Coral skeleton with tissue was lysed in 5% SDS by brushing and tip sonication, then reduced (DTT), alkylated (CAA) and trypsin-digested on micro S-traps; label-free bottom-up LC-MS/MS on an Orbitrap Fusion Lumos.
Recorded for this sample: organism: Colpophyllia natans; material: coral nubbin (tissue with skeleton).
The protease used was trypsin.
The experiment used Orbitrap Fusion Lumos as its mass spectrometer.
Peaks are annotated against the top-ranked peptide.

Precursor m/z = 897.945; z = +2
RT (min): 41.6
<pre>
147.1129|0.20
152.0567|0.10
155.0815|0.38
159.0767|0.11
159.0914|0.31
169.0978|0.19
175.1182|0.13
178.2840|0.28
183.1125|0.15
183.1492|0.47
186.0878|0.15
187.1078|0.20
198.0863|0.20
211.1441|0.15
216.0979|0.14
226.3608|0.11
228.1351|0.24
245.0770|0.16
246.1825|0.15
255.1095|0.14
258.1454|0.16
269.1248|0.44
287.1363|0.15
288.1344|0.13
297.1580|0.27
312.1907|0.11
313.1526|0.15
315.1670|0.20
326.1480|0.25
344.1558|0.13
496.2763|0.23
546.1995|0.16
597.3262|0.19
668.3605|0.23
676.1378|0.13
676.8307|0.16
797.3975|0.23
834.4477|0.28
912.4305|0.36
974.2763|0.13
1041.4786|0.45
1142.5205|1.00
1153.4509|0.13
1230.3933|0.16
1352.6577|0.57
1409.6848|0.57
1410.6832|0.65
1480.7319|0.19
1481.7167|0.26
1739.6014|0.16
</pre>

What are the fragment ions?
y1 = 147.1129 | y2 = 246.1825 | y4 = 496.2763 | y5 = 597.3262 | y6 = 668.3605 | y7 = 797.3975 | y8 = 912.4305 | y9 = 1041.4786 | y10 = 1142.5205 | y12 = 1352.6577 | y12^2 = 676.8307 | y13 = 1409.6848 | y14 = 1480.7319 | b3 = 228.1351 | b4 = 315.1670 | b4-H2O = 297.1580 | internal GP = 155.0815 | internal SA = 159.0767 | internal VS-H2O = 169.0978 | internal PI-CO = 183.1492 | internal VS = 187.1078 | internal SAG-H2O = 198.0863 | internal PI = 211.1441 | internal SAG = 216.0979 | internal ED = 245.0770 | internal AVS = 258.1454 | internal PIT = 312.1907 | internal SAGP = 313.1526 | y13 isotope = 1410.6832

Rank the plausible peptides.
GAVSAGPITEDEATSYVK
Posterior probability: 0.99

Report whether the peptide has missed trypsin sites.
Missed cleavages: none.

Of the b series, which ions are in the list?
b3 and b4.

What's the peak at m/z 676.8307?
That's y12^2 at m/z 676.8307, in other words the last 12 residues (PITEDEATSYVK), charge 2+.